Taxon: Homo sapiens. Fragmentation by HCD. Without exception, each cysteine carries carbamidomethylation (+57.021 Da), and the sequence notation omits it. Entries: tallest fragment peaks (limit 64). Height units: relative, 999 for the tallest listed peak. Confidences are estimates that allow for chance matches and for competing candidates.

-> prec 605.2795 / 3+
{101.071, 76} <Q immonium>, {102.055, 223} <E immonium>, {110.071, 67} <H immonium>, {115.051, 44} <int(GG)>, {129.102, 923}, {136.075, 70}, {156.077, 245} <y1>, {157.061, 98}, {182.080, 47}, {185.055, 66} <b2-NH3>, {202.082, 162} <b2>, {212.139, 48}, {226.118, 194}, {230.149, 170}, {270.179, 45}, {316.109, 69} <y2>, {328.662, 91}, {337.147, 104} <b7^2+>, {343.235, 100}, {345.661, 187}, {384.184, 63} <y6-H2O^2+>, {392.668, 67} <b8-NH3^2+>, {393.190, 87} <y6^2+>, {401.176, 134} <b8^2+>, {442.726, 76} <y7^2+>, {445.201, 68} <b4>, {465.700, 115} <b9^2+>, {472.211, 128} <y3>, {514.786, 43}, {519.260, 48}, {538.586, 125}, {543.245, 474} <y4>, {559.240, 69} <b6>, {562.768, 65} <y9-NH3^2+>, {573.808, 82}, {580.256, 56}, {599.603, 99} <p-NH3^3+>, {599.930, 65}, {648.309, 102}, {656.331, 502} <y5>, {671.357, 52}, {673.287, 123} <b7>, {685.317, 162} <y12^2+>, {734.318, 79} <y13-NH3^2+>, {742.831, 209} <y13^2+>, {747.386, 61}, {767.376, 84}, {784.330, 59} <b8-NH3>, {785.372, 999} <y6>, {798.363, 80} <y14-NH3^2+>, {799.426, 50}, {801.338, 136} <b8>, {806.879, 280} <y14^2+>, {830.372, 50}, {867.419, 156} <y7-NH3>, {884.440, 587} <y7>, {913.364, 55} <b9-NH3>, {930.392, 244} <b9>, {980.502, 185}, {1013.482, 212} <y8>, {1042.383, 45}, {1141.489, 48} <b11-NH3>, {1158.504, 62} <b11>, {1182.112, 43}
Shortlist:
1. SNKDGGNQEVEIARCH 0.99
Modifications: only the fixed ones | Molecular formula: C71H116N26O28S | Calculated monoisotopic mass: 1812.8173 Da | Error: -0.4 ppm | Share of listed intensity explained: 68% | Bonds covered: 13 of 15 | Protein match: cAMP-dependent protein kinase type II-alpha regulatory subunit (PRKAR2A, P13861) | Location: 316-331 | Order taken from the database: S1-N2